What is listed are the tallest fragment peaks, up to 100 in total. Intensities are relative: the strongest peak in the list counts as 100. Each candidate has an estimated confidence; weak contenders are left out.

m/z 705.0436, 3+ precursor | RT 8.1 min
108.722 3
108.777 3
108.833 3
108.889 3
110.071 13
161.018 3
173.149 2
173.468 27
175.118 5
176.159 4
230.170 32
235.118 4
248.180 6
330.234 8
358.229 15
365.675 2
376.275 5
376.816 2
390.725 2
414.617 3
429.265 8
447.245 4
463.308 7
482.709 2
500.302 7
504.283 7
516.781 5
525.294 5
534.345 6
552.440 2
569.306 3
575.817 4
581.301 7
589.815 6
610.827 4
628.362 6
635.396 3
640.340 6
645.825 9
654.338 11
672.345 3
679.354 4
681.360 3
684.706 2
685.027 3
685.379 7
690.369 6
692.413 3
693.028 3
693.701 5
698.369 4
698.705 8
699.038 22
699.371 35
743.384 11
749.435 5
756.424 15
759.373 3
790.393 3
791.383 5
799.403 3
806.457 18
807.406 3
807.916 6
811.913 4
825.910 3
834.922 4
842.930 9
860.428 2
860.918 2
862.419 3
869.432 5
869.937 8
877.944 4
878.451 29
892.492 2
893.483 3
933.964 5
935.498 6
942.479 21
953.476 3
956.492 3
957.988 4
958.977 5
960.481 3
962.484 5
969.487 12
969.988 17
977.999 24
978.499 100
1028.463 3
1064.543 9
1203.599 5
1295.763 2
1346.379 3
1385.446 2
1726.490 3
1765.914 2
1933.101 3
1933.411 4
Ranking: {"(tmt)-QAAQGAHREEGGGTASK(tmt)": "firm"}
Molecular formula: C81[13C]8H147N27[15N]2O30 | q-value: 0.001 | From protein: Lethal giant larvae (Lgl)-like C-terminal domain-containing protein (CTHT_0016850, G0S2D5) | Position in protein: 987-1003 | Neutral mass: 2112.109 Da
Interpreted peaks:
376.28  y1
463.31  y2
534.35  y3
635.40  y4
692.41  y5
749.44  y6
806.46  y7
935.50  y8
1064.54  y9
610.83  y10²⁺
679.35  y11²⁺
743.38  y13²⁺
807.41  y14²⁺
842.93  y15²⁺
878.45  y16²⁺
358.23  b1
429.27  b2
500.30  b3
628.36  b4
685.38  b5
756.42  b6
893.48  b7
447.25  b7²⁺
525.29  b8²⁺
589.82  b9²⁺
654.34  b10²⁺
790.39  b14²⁺
825.91  b15²⁺
869.43  b16²⁺
869.94  y16-NH3²⁺
516.78  b8-NH3²⁺
581.30  b9-NH3²⁺
645.83  b10-NH3²⁺
860.43  b16-H2O²⁺
860.92  b16-NH3²⁺
330.23  a1
699.04  prec-H2O³⁺
699.37  prec-NH3³⁺
110.07  immonium H
230.17  cleaved tag

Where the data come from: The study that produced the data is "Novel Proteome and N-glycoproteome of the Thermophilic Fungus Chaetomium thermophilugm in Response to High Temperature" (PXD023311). Species sampled: Thermochaetoides thermophila. Sample conditions: strain: CGMCC 3.17990; material: mycelium; medium: CCM medium; time: 3 days growth; temperature: 30, 50 and 55 °C mixed in one TMT set; fraction: 4. Enzyme: trypsin. The instrument was Q Exactive Plus, and the fragmentation method was HCD.